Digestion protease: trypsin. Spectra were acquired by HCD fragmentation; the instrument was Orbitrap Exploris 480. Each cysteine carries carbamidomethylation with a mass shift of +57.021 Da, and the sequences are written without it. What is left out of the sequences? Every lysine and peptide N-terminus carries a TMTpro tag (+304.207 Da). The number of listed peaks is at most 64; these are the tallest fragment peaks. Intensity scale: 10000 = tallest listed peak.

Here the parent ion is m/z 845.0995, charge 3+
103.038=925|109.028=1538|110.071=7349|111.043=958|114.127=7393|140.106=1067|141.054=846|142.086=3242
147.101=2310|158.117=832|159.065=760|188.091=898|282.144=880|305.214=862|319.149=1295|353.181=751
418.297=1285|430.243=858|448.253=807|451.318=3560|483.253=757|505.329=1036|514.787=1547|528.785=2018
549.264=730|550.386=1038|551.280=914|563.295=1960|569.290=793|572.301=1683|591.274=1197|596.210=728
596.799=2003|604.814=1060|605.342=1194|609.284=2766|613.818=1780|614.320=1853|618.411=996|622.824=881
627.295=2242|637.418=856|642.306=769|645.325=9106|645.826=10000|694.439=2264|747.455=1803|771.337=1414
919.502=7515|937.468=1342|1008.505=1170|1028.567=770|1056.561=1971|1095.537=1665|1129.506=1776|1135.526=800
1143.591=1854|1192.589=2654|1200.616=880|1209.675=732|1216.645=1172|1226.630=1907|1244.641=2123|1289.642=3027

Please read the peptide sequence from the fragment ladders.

Precursor m/z = 845.0995, charge = 3+, neutral mass = 2532.277 Da.

Stepping through the y ions from the C-terminus, beginning from water plus a proton (19.018):
y1 451.318: +432.300 = K(+304.21)
y2 550.386: +99.068 = V
y3 637.418: +87.032 = S
y4 694.439: +57.021 = G
y5 937.468: +243.029 = Y(+79.97)
y6 1008.505: +71.037 = A
y7 1095.537: +87.032 = S
y8 1192.589: +97.052 = P
y9 1289.642: +97.053 = P
Intact peptide (MH+) less the final y ion: 1243.64 = a gap, not read here

b series, N-terminal end first, starting from the mass of a proton (1.007):
b1 418.297: +417.290 = L/I with the terminal +304.21
b2 505.329: +87.032 = S
b3 618.411: +113.082 = L/I
b4 747.455: +129.044 = E
b6 919.502: +172.047 = tentatively D + G, order unknown
b7 1056.561: +137.059 = H
b8 1143.591: +87.030 = S
b9 1244.641: +101.050 = T

From these steps alone: LSLE{172.047}HSTPPSAY[+79.9663]GSVK. I and L are not distinguished.

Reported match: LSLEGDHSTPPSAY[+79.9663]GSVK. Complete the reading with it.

GD accounts for the 172.047 gap (calc. 172.048).
Total: 2532.276 Da calculated, 2532.277 Da from the precursor.

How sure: 0.99
Peak assignments:
110.071 immonium H
282.144 int(PPS)
305.214 cleaved tag
353.181 int(PPSA)
418.297 b1
451.318 y1
505.329 b2
528.785 b7^2
550.386 y2
563.295 b8-18^2
572.301 b8^2
596.210 int(PPSAY[+79.9663])
596.799 y8^2
613.818 b9-18^2
614.320 b9-18^2 13C
618.411 b3
622.824 b9^2
637.418 y3
645.325 y9^2
645.826 y9^2 13C
694.439 y4
747.455 b4
919.502 b6
937.468 y5
1008.505 y6
1028.567 a7
1056.561 b7
1095.537 y7
1143.591 b8
1192.589 y8
1216.645 a9
1226.630 b9-18
1244.641 b9
1289.642 y9